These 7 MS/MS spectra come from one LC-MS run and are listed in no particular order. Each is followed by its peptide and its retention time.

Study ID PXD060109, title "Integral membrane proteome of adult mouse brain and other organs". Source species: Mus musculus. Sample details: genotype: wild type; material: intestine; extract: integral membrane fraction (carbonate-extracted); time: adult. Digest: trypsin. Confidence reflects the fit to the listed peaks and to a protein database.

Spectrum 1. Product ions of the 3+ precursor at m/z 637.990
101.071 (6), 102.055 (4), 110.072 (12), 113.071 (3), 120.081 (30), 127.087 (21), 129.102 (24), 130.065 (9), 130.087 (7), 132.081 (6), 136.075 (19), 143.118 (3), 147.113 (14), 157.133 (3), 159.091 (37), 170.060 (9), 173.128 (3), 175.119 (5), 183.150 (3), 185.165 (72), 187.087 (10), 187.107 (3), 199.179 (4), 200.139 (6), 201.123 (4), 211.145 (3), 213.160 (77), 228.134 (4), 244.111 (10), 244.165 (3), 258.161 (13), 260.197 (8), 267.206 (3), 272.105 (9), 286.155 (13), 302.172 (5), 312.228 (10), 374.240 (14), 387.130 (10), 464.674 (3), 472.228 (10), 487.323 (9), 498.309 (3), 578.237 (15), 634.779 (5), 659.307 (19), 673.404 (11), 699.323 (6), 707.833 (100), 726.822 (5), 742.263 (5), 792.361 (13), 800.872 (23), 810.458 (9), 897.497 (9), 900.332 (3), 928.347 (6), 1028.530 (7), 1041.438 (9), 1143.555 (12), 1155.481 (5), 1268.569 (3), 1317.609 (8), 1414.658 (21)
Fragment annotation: 110.072 -> immonium H, 129.102 -> y1-H2O, 130.087 -> y1-NH3, 147.113 -> y1, 159.091 -> immonium W, 185.165 -> a2, 200.139 -> LN-CO internal, 213.160 -> b2, 228.134 -> LN internal, 244.111 -> PC(+71.04)-CO internal, 244.165 -> y4++, 258.161 -> VW-CO internal, 260.197 -> y2, 272.105 -> PC(+71.04) internal, 286.155 -> VW internal, 312.228 -> b3, 374.240 -> y3, 387.130 -> PC(+71.04)D internal, 487.323 -> y4, 498.309 -> b4, 659.307 -> y10++, 673.404 -> y5, 699.323 -> y11-NH3++, 707.833 -> y11++, 742.263 -> PC(+71.04)DMSH internal, 792.361 -> y12-NH3++, 800.872 -> y12++, 810.458 -> y6, 897.497 -> y7, 1028.530 -> y8, 1143.555 -> y9, 1317.609 -> y10, 1414.658 -> y11
Proposed peptide: VLVWPC(+71.04)DMSHWLNLK, 0.90
Recorded at 135.3 min

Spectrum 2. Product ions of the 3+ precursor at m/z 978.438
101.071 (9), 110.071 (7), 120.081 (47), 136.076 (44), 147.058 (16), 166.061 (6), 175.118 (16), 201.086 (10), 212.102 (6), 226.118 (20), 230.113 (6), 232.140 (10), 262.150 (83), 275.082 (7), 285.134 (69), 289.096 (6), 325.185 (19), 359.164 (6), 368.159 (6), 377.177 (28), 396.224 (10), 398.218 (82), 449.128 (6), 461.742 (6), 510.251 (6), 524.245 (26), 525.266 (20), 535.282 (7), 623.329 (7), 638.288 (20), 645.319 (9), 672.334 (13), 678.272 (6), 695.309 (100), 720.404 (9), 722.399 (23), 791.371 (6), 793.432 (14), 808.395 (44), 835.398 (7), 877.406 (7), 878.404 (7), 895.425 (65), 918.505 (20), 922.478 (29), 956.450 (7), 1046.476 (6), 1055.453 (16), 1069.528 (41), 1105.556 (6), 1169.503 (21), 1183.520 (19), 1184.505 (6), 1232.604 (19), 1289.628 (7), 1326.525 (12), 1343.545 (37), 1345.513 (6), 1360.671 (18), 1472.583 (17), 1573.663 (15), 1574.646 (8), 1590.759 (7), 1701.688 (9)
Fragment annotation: 101.071 -> immonium Q, 110.071 -> immonium H, 120.081 -> immonium F, 136.076 -> immonium Y, 175.118 -> y1, 201.086 -> AE internal, 212.102 -> GAT-H2O internal, 226.118 -> PQ internal, 230.113 -> GAT internal, 262.150 -> y2, 275.082 -> NC(+57.02) internal, 285.134 -> b2, 289.096 -> C(+71.04)N internal, 325.185 -> PQV internal, 359.164 -> y3-H2O, 368.159 -> FYG internal, 377.177 -> y3, 396.224 -> PQVA internal, 398.218 -> b3, 449.128 -> C(+71.04)NC(+57.02) internal, 461.742 -> b8++, 524.245 -> y4, 525.266 -> PQVAE internal, 535.282 -> b9++, 623.329 -> b5, 638.288 -> y5, 645.319 -> b11++, 672.334 -> PQVAEF internal, 695.309 -> y6, 722.399 -> b6, 791.371 -> y7-NH3, 793.432 -> b7, 808.395 -> y7, 877.406 -> y8-H2O, 878.404 -> y8-NH3, 895.425 -> y8, 922.478 -> b8, 1055.453 -> y9, 1169.503 -> y10, 1232.604 -> b10, 1289.628 -> b11, 1326.525 -> y11-NH3, 1343.545 -> y11, 1360.671 -> b12, 1472.583 -> y12, 1590.759 -> b14, 1701.688 -> y15
Proposed peptide: FHIPQVAEFYGATEC(+71.04)NC(+57.02)SLGNFDSR, 0.90
Recorded at 124.8 min

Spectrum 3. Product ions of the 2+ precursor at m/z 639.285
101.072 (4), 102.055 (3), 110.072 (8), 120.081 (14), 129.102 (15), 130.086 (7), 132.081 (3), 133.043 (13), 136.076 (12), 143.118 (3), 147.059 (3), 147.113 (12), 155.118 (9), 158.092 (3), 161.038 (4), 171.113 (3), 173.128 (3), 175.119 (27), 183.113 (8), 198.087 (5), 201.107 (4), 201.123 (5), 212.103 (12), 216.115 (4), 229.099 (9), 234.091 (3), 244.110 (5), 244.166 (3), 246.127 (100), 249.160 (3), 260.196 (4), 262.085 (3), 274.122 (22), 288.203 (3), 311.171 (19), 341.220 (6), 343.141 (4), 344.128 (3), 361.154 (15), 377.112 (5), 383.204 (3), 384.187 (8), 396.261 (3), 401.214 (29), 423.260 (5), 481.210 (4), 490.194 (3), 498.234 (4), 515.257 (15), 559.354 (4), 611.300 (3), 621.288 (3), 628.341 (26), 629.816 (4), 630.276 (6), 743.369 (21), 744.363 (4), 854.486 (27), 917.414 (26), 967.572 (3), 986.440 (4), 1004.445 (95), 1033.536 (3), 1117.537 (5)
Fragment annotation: 102.055 -> immonium E, 133.043 -> a1, 158.092 -> y1-NH3, 173.128 -> LS-CO internal, 175.119 -> y1, 183.113 -> LS-H2O internal, 201.123 -> LS internal, 212.103 -> NP internal, 234.091 -> SC(+71.04)-CO internal, 246.127 -> a2, 262.085 -> SC(+71.04) internal, 274.122 -> b2, 343.141 -> b3-H2O, 361.154 -> b3, 377.112 -> SC(+71.04)D internal, 383.204 -> y3-H2O, 384.187 -> y3-NH3, 401.214 -> y3, 490.194 -> LSC(+71.04)D internal, 498.234 -> y4-NH3, 515.257 -> y4, 628.341 -> y5, 630.276 -> precursor-H2O++, 743.369 -> y6, 917.414 -> y7, 986.440 -> y8-H2O, 1004.445 -> y8, 1117.537 -> y9
Proposed peptide: C(+57.02)LSC(+71.04)DLNPER, 0.90
Recorded at 60.6 min

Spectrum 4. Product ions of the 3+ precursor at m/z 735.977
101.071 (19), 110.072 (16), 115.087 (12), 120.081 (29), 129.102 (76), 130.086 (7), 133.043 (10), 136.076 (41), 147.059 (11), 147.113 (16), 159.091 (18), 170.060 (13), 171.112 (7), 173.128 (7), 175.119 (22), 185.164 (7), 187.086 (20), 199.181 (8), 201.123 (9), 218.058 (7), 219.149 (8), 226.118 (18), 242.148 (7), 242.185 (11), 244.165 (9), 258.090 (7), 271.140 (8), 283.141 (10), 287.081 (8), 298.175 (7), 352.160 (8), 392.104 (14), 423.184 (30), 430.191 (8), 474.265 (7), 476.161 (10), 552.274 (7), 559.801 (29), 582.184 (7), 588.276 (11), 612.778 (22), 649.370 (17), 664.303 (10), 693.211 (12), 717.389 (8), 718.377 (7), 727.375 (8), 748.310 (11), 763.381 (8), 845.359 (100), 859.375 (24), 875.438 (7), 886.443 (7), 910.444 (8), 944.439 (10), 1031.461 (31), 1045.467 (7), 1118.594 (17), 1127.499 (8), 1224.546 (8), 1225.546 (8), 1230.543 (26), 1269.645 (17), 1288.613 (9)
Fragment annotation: 101.071 -> immonium Q, 133.043 -> immonium C(cam), 136.076 -> immonium Y, 159.091 -> immonium W, 175.119 -> y1, 218.058 -> b2, 283.141 -> PQG internal, 392.104 -> b3, 423.184 -> y6++, 476.161 -> C(+71.04)WD internal, 588.276 -> y4, 693.211 -> b5, 748.310 -> y5, 845.359 -> y6, 944.439 -> y7, 1031.461 -> y8, 1288.613 -> y11
Proposed peptide: GC(+57.02)C(+71.04)WDPQGSISVPC(+57.02)YYSR, 0.90
Recorded at 104.8 min

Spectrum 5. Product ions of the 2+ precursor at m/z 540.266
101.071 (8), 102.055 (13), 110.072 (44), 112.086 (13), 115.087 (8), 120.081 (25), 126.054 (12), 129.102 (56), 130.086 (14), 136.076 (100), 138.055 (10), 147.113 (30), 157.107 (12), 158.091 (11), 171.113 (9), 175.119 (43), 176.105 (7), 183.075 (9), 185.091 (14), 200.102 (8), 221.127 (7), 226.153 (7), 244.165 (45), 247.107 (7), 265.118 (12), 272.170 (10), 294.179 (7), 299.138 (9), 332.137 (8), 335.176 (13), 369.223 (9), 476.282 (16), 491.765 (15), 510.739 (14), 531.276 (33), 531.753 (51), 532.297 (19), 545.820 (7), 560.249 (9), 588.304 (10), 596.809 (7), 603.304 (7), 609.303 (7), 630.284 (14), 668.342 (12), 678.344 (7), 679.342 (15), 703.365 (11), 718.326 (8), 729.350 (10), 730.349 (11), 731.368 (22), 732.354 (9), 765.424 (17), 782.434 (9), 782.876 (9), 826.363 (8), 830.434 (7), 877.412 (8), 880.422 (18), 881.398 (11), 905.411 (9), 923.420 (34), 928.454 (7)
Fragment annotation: 112.086 -> immonium R-NH3, 120.081 -> immonium F, 157.107 -> y1-H2O, 158.091 -> y1-NH3, 175.119 -> y1, 332.137 -> y2-NH3, 531.753 -> precursor-NH3++, 703.365 -> a6, 731.368 -> b6, 826.363 -> y6, 877.412 -> a7, 905.411 -> b7, 923.420 -> y7
Proposed peptide: RPGC(+57.02)FLC(+71.04)R, 0.90
Recorded at 49.2 min

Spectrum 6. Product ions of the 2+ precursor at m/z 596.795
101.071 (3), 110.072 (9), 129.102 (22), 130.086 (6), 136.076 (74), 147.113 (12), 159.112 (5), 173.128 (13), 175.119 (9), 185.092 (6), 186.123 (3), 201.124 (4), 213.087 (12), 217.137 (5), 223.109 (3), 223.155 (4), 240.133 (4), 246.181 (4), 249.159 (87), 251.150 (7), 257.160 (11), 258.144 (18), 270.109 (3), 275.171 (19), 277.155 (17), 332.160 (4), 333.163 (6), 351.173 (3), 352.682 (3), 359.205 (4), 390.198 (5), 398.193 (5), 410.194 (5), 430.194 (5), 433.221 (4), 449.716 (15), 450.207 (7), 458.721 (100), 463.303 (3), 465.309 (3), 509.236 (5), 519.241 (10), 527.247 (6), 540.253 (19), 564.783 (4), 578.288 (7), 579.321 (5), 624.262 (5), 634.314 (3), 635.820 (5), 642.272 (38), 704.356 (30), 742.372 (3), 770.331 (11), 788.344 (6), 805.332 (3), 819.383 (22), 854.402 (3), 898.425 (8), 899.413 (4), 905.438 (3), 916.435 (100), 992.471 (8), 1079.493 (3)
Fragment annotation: 101.071 -> immonium Q, 129.102 -> y1-H2O, 130.086 -> y1-NH3, 136.076 -> immonium Y, 147.113 -> y1, 185.092 -> PD-CO internal, 186.123 -> GK internal, 213.087 -> PD internal, 249.159 -> a2, 257.160 -> y2-H2O, 258.144 -> y2-NH3, 270.109 -> PDG internal, 275.171 -> y2, 277.155 -> b2, 352.682 -> y6++, 390.198 -> y3, 410.194 -> y7++, 430.194 -> DGKE internal, 449.716 -> y8-H2O++, 450.207 -> y8-NH3++, 458.721 -> y8++, 519.241 -> y4, 527.247 -> PDGKE internal, 540.253 -> y9++, 642.272 -> PDGKED internal, 704.356 -> y6, 819.383 -> y7, 898.425 -> y8-H2O, 899.413 -> y8-NH3, 916.435 -> y8, 1079.493 -> y9
Proposed peptide: IYPDGKEDQK, 0.99
Recorded at 45.2 min

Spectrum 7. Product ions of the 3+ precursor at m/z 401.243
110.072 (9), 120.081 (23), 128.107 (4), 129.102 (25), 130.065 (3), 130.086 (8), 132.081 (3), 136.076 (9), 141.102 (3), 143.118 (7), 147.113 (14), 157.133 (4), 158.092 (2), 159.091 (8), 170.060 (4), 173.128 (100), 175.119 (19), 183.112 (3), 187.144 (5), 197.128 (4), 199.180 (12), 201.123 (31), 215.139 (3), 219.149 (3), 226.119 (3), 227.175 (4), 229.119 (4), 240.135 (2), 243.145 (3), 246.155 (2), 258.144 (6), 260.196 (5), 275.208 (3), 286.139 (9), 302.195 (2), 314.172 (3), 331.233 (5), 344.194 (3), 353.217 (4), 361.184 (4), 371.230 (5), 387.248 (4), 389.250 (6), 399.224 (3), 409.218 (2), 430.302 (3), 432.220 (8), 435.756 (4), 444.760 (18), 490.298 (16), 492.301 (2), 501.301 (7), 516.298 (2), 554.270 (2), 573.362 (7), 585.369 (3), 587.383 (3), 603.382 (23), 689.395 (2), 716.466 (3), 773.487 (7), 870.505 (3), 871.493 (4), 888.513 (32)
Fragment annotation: 129.102 -> y1-H2O, 130.086 -> y1-NH3, 147.113 -> y1, 173.128 -> a2, 183.112 -> b2-H2O, 187.144 -> LT-CO internal, 197.128 -> LT-H2O internal, 199.180 -> LI-CO internal, 201.123 -> b2, 215.139 -> LT internal, 227.175 -> LI internal, 229.119 -> IN(+0.98) internal, 243.145 -> NK internal, 275.208 -> y2, 286.139 -> IN(+0.98)G internal, 302.195 -> y5++, 344.194 -> TNK internal, 387.248 -> y7++, 389.250 -> y3, 399.224 -> LIN(+0.98)G internal, 435.756 -> y8-H2O++, 444.760 -> y8++, 490.298 -> y4, 492.301 -> y9-H2O++, 501.301 -> y9++, 585.369 -> y5-H2O, 603.382 -> y5, 716.466 -> y6, 773.487 -> y7, 870.505 -> y8-H2O, 871.493 -> y8-NH3, 888.513 -> y8
Proposed peptide: SLIN(+0.98)GILTNKK, 0.99
Recorded at 79.3 min